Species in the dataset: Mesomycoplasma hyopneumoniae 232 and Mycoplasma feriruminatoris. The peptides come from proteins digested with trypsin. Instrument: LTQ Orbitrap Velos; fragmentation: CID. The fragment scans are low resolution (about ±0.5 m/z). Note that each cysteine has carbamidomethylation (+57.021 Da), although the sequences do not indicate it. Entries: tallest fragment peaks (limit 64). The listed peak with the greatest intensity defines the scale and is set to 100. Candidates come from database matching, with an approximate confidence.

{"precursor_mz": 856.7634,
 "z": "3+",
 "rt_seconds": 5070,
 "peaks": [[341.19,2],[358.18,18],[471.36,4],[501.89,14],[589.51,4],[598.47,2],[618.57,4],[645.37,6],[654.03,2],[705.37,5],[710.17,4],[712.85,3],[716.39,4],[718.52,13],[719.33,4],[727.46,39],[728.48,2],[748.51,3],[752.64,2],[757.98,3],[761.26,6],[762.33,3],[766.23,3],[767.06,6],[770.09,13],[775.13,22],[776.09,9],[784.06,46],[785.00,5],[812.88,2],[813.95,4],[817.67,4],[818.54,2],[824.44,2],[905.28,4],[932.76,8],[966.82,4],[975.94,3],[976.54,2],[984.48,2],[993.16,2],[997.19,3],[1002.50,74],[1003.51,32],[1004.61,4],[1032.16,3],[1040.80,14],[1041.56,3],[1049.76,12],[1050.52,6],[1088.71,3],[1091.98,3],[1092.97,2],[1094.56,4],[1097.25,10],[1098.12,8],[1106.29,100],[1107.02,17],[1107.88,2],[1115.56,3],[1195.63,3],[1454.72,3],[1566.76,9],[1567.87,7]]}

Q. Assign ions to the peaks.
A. y3-NH3 = 341.19, y3 = 358.18, y4 = 471.36, y9^2 = 501.89, b10^2 = 598.47, b5 = 645.37, y6 = 705.37, b6 = 716.39, b12-H2O^2 = 718.52, b12^2 = 727.46, b13-H2O^2 = 775.13, b13^2 = 784.06, b16^2 = 932.76, b17^2 = 975.94, y9-H2O = 984.48, y9 = 1002.50, y9 M+1 = 1003.51, b18-H2O^2 or b18-NH3^2 = 1040.80, b18^2 = 1049.76, b9 = 1094.56, b19-H2O^2 = 1097.25, b19^2 = 1106.29, y10 = 1115.56, b10 = 1195.63, b13 = 1566.76, b13 M+1 = 1567.87

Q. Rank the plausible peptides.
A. NRFNLATNYTEEIPEASFIPNK
P(correct): 0.99
Other contenders: none in contention